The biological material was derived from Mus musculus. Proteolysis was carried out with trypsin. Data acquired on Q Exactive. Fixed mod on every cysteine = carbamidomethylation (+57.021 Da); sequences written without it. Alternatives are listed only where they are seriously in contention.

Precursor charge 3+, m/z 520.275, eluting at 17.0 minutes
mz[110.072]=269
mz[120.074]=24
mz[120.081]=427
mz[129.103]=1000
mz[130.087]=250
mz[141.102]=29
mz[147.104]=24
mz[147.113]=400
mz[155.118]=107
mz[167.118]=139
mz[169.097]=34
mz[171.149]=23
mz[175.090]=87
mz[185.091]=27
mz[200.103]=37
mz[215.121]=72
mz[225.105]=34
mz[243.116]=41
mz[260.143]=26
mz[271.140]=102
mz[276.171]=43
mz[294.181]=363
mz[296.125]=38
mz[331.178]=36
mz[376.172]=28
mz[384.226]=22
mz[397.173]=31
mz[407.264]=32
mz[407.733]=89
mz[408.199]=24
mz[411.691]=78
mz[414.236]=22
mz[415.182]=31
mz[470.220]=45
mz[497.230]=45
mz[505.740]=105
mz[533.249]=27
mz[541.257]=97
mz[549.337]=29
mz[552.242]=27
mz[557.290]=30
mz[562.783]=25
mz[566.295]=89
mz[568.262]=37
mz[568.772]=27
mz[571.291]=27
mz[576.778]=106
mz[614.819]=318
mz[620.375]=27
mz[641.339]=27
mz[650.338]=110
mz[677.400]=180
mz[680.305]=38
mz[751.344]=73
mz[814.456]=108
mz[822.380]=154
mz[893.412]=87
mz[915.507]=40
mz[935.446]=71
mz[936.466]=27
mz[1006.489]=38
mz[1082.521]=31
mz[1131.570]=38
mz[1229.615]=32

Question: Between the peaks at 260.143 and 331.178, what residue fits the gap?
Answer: Gap: 71.035 | Match: alanine (A) | Residue mass: 71.037

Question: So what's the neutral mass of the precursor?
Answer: 1557.803 Da, obtained as 3 × (m/z − 1.00728).

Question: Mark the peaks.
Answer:
- y1, 147.113
- y2, 294.181
- y3, 407.264
- y5, 549.337
- y6, 620.375
- y7, 677.400
- y8, 814.456
- y8^2, 407.733
- y9, 915.507
- y11, 1131.570
- y11^2, 566.295
- y12^2, 614.819
- y13^2, 650.338
- b2, 260.143
- b3, 331.178
- b9^2, 470.220
- b10^2, 505.740
- b11^2, 541.257
- b12^2, 576.778
- y1-18, 129.103
- y1-17, 130.087
- y2-18, 276.171
- y11-18^2, 557.290
- y13-18^2, 641.339
- b2-17, 243.116
- b10-17^2, 497.230
- b12-17^2, 568.262
- int(AP-28), 141.102
- int(AP), 169.097
- int(PS), 185.091
- int(GAA), 200.103
- int(GAAA), 271.140
- int(PSET), 415.182
- int(PSETH), 552.242
- Imm-H, 110.072
- Imm-F, 120.081

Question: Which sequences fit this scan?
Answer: KMAPSETHGAAAIFK (prob. 0.99)

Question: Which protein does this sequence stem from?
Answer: Myoferlin (Myof, Q69ZN7), residues 1066 to 1080.